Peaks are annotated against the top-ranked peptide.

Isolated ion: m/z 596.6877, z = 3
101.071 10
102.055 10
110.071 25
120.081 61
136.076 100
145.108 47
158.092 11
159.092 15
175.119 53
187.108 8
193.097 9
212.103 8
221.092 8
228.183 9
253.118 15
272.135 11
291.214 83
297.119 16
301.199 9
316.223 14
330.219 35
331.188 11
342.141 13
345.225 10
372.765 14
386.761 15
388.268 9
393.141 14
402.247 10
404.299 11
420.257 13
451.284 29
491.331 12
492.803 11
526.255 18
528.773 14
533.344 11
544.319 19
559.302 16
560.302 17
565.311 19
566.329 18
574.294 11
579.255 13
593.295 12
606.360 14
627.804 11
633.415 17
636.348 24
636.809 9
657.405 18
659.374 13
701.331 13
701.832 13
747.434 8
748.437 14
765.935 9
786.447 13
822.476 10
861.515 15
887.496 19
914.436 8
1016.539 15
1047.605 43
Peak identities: 175.119 [y1 +R], 544.319 [y4 +QQL], 657.405 [y5 +I], 786.447 [y6 +E], 887.496 [y7 +T], 1016.539 [y8 +E], 565.311 [y9++ +L], 765.935 [y11++ +K[iTRAQ4plex]E], 330.219 [b3++ +[iTRAQ4plex]-IK[iTRAQ4plex]E], 386.761 [b4++ +L], 451.284 [b5++ +E], 566.329 [b7++ +TE], 158.092 [y1-NH3], 492.803 [b6-H2O++], 101.071 [imm. Q], 102.055 [imm. E], 145.108 [cleaved tag]
Top candidate: [iTRAQ4plex]-IK[iTRAQ4plex]ELETEIQQLR, very high
Modified residues: an iTRAQ 4-plex tag on the N-terminus and an iTRAQ 4-plex tag on K2 | Elemental formula: C73[13C]6H138N20[15N]2O24 | Calculated monoisotopic mass: 1787.0396 Da | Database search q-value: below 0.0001 | Stretches of unproven order: K2-E3, Q9-L11

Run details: Sample species: Mus musculus. Recorded for this sample: material: sperm; itraq mix: Cmtm4 knockout and wild type. Peptides were produced with trypsin as the protease. Run on Q Exactive.